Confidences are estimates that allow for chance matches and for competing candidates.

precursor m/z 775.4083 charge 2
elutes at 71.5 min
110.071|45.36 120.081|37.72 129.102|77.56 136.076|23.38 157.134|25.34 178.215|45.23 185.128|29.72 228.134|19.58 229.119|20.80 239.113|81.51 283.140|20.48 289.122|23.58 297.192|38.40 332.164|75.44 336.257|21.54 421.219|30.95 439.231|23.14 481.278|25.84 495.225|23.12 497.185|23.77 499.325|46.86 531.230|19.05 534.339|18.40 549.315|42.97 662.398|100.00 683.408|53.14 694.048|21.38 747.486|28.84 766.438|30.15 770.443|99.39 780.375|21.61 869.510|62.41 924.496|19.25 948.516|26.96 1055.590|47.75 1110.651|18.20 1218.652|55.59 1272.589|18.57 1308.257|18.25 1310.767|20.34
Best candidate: AIM[+15.9949]YWVSPSPAKAL
Estimated probability: 99%
Chemical formula: C73H112N16O19S; Theoretical neutral mass: 1548.8010 Da; Taxon: Homo sapiens; Neutral mass: 1548.802 Da
Labelled peaks: {"imm(Y)": 136.08, "a2": 157.13, "b2": 185.13, "int(PAK)": 297.19, "b3": 332.16, "int(PSPAK)": 481.28, "b4": 495.23, "int(M[+15.9949]YW)": 497.19, "y5": 499.33, "y7": 683.41, "y8": 770.44, "b6": 780.38, "y9": 869.51, "y10": 1055.59, "y11": 1218.65}

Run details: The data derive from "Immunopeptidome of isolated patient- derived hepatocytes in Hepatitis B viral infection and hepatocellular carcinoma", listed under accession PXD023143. In terms of species, the sample is from Homo sapiens. The sample: extract: HLA-I bound peptides (immunoprecipitation). Protease digestion: not performed. Data were collected with HCD fragmentation on Orbitrap Fusion Lumos.